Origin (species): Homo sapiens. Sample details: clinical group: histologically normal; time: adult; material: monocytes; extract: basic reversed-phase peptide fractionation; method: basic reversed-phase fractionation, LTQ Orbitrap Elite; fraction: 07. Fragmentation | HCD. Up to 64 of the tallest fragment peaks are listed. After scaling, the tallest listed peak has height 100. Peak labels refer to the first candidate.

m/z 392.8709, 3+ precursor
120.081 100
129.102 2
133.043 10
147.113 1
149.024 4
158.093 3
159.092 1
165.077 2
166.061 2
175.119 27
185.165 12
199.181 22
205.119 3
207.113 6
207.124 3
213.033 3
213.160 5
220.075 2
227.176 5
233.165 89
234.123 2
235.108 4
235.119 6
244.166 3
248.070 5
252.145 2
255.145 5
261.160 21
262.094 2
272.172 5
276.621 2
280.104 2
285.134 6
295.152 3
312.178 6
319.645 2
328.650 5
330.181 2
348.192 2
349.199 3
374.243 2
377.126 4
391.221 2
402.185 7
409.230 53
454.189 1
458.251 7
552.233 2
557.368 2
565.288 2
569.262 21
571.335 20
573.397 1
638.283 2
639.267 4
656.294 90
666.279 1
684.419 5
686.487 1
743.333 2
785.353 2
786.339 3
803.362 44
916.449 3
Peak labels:
- 120.081: Imm-F
- 133.043: Imm-C(cam)
- 158.093: y1-NH3
- 175.119: y1
- 199.181: internal LL-CO
- 205.119: y3^2
- 207.113: internal FS-CO
- 207.124: internal PH-CO
- 220.075: internal SC[Carbamidomethyl]-CO
- 227.176: internal LL
- 233.165: a2
- 235.108: internal FS
- 235.119: internal PH
- 248.070: internal SC[Carbamidomethyl]
- 261.160: b2
- 276.621: y4-NH3^2
- 285.134: y4^2
- 295.152: y2-NH3
- 312.178: y2
- 319.645: y5-H2O^2
- 328.650: y5^2
- 330.181: internal LFS-H2O
- 348.192: internal LFS
- 374.243: b3
- 391.221: y3-H2O
- 402.185: y6^2
- 409.230: y3
- 552.233: y4-NH3
- 569.262: y4
- 638.283: y5-H2O
- 639.267: y5-NH3
- 656.294: y5
- 785.353: y6-H2O
- 786.339: y6-NH3
- 803.362: y6
- 916.449: y7
Assignment: FLLFSC[Carbamidomethyl]PHR (firm, 99%)
Calculated monoisotopic mass: 1175.5910 Da | Error: -0.1 ppm | Intensity explained: 85% | Bonds covered: 7 of 8 | Source protein: IgG receptor FcRn large subunit p51 (FCGRT, P55899)